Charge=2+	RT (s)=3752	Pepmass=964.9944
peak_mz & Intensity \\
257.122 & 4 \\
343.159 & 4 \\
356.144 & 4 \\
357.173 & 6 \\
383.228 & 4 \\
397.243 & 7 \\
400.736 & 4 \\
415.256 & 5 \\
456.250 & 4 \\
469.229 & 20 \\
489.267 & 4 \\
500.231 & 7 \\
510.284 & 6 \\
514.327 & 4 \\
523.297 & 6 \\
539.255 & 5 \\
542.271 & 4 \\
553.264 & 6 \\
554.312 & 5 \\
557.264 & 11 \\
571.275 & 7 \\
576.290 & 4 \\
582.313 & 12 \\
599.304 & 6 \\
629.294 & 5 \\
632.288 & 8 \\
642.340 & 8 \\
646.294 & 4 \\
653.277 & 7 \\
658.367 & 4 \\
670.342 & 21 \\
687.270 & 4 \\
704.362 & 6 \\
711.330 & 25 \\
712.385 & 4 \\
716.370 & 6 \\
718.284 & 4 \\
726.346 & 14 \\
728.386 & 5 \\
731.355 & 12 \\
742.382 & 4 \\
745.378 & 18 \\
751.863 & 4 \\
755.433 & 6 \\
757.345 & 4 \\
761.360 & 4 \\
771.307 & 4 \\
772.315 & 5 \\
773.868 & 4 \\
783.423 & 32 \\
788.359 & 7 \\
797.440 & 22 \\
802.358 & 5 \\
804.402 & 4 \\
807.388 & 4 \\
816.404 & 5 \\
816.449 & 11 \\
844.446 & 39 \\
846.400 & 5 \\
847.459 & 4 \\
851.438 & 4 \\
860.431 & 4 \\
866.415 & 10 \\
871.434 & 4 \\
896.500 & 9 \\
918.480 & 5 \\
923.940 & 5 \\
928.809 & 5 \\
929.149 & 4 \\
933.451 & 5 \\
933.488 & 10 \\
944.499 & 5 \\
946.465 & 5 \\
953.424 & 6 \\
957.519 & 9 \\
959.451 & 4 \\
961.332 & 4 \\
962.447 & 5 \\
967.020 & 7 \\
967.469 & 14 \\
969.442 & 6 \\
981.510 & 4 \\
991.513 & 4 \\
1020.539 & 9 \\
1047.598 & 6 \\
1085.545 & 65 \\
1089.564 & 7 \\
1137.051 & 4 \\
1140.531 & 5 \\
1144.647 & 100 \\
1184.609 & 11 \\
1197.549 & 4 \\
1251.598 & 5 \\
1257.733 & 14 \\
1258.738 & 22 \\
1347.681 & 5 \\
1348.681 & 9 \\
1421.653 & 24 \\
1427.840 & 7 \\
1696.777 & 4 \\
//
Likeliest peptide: LPEELYVPGAVYYLM[+15.9949]R
Confidence: very likely
Next best: none
Theoretical neutral mass: 1927.9754 Da
Precursor mass error: -0.6 ppm
Explained intensity: 21%
Bonds covered: 6 of 15
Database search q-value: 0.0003
Precursor neutral mass: 1927.974 Da
Assigned peaks: y5 at 761.360 | y6 at 860.431 | y9 at 1085.545 | y10 at 1184.609 | y11 at 1347.681 | b4 at 469.229 | b5 at 582.313 | b6 at 745.378 | b7 at 844.446 | a7 at 816.449

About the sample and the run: Species of origin: Arabidopsis thaliana. Recorded for this sample: extract: IgG bead affinity purification, in-gel tryptic digest. The protease here was trypsin. Which instrument? maXis.